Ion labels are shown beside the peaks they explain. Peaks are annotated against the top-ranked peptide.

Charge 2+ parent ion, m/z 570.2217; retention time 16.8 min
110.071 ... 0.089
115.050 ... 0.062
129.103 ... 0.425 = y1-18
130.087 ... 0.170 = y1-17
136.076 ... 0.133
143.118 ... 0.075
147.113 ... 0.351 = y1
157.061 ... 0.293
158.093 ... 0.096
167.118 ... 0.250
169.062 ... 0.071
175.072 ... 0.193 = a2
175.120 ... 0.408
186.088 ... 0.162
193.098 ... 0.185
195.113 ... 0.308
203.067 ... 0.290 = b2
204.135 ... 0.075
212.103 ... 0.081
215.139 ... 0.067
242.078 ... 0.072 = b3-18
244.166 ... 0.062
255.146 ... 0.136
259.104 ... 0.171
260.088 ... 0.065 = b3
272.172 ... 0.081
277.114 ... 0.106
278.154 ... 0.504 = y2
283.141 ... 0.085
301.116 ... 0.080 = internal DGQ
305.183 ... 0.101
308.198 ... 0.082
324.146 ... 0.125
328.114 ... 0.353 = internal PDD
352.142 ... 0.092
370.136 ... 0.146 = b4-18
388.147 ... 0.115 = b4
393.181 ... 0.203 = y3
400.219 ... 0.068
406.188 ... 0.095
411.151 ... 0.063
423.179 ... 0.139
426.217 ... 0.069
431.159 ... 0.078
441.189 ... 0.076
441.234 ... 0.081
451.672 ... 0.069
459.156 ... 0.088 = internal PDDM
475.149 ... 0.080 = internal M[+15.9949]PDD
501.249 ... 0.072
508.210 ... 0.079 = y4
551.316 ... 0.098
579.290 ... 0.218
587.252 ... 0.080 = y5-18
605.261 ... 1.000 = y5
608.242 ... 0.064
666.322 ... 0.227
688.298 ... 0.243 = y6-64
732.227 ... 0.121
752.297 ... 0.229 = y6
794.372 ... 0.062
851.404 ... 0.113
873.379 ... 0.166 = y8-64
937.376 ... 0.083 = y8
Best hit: SDGQM[+15.9949]PDDMK [0.99]
PTMs: oxidation on M5; Explained intensity: 50%; Cleavages seen: 8 of 9; Taxon: Homo sapiens; Order not shown by the fragments: S1-D2

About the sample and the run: The sample was sourced from Homo sapiens. Cleavage enzyme: trypsin. Ion dissociation was performed by HCD.